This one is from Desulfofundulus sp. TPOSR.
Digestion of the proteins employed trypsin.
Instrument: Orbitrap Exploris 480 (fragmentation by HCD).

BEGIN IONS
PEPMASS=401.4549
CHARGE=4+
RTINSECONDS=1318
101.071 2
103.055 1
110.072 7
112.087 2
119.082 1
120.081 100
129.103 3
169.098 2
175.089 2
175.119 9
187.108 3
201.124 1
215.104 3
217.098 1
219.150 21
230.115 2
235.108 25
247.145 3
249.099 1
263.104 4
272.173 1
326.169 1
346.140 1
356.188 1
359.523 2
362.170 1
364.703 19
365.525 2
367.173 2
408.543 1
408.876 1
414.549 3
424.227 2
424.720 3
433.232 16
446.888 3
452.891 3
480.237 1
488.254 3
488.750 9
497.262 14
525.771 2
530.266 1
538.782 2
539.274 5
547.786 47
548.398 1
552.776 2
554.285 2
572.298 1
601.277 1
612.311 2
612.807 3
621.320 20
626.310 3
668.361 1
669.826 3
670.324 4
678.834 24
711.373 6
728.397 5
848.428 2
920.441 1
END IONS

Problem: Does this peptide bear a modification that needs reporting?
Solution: No, nothing to report.

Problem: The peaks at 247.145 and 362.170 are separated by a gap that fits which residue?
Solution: Taking the difference yields 115.025, in agreement with aspartate (D), residue mass 115.027.

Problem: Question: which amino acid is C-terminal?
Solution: R, that is, arginine.

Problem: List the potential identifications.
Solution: FVDFTQHPNWRR (prob. 99%)

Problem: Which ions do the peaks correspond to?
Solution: 120.081 imm. F, 547.786 y8++, 235.108 internal DF-CO, 678.834 y10++, 219.150 a2, 621.320 y9++, 364.703 y5++, 433.232 y6++, 497.262 y7++, 175.119 y1, 488.750 y7-NH3++, 110.072 imm. H, 711.373 y5-NH3, 728.397 y5, 539.274 y8-NH3++, 263.104 internal DF, 670.324 y10-NH3++, 452.891 y10+++, 612.807 y9-NH3++, 414.549 y9+++, 215.104 internal VD, 247.145 b2, 424.720 y6-NH3++, 669.826 y10-H2O++, 187.108 internal VD-CO, 538.782 y8-H2O++, 365.525 y8+++, 554.285 internal PNWR, 367.173 internal TQH, 101.071 imm. Q, 112.087 imm. R-NH3, 230.115 internal TQ, 612.311 y9-H2O++, 848.428 y6-NH3, 356.188 y5-NH3++, 362.170 b3

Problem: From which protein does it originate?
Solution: Phosphoribosylformylglycinamidine synthase subunit PurQ (purQ, A0A1M6J4J2, Desulfofundulus thermosubterraneus), residues 226 to 237.